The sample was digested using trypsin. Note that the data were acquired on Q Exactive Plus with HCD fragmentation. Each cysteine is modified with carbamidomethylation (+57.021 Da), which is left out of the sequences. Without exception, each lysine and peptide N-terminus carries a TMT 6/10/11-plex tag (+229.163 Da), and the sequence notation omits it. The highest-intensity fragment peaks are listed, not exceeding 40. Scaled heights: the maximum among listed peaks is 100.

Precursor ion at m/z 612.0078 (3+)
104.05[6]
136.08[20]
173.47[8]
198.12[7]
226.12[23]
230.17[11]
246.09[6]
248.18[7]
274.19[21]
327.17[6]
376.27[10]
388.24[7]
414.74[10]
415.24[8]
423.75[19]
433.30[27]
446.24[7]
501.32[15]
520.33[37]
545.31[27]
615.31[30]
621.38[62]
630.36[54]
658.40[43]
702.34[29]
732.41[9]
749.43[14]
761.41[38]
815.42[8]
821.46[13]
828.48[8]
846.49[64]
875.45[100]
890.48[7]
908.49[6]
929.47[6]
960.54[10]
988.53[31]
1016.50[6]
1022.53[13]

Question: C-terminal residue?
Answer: Lysine, i.e. K.

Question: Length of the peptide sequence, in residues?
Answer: Length: 13 residues.

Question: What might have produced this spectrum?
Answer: {"SALEMNLPQTSGK": "high, 99%"}

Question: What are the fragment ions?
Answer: 104.05 (immonium M); 198.12 (internal-PQ-CO); 226.12 (internal-PQ); 230.17 (cleaved tag); 246.09 (internal-MN); 327.17 (internal-PQT); 376.27 (y1); 388.24 (b2); 414.74 (y6-H2O²⁺); 415.24 (y6-NH3²⁺); 423.75 (y6²⁺); 433.30 (y2); 501.32 (b3); 520.33 (y3); 621.38 (y4); 630.36 (b4); 732.41 (y5-NH3); 749.43 (y5); 761.41 (b5); 828.48 (y6-H2O); 846.49 (y6); 875.45 (b6); 960.54 (a7); 988.53 (b7)
Likely interfering peptide: SEVIYSNLSPEDVR (3+), giving 274.19 (y2); 446.24 (b2); 545.31 (b3); 615.31 (y5); 658.40 (b4); 702.34 (y6); 815.42 (y7); 821.46 (b5); 908.49 (b6); 929.47 (y8); 1016.50 (y9); 1022.53 (b7)